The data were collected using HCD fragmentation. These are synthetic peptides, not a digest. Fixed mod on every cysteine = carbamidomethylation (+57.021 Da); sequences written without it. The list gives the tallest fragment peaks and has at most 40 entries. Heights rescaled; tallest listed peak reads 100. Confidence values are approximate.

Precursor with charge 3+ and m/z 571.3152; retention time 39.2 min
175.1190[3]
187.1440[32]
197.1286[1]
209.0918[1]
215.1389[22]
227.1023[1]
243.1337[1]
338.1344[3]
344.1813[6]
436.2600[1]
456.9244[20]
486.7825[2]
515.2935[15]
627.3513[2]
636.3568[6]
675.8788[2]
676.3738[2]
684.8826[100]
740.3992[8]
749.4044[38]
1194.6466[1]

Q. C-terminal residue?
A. The residue is arginine (R).

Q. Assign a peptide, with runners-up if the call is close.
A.
#1 TLEPELGTLQARLDR 99%

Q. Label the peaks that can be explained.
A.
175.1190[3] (y1)
187.1440[32] (a2)
197.1286[1] (b2-H2O)
209.0918[1] (internal EP-H2O)
215.1389[22] (b2)
227.1023[1] (internal EP)
243.1337[1] (internal LE)
338.1344[3] (n/a)
344.1813[6] (b3)
436.2600[1] (y7^2+)
456.9244[20] (y12^3+)
486.7825[2] (y8^2+)
515.2935[15] (y9^2+)
627.3513[2] (y11-H2O^2+)
636.3568[6] (y11^2+)
675.8788[2] (y12-H2O^2+)
676.3738[2] (y12-NH3^2+)
684.8826[100] (y12^2+)
740.3992[8] (y13-H2O^2+)
749.4044[38] (y13^2+)
1194.6466[1] (n/a)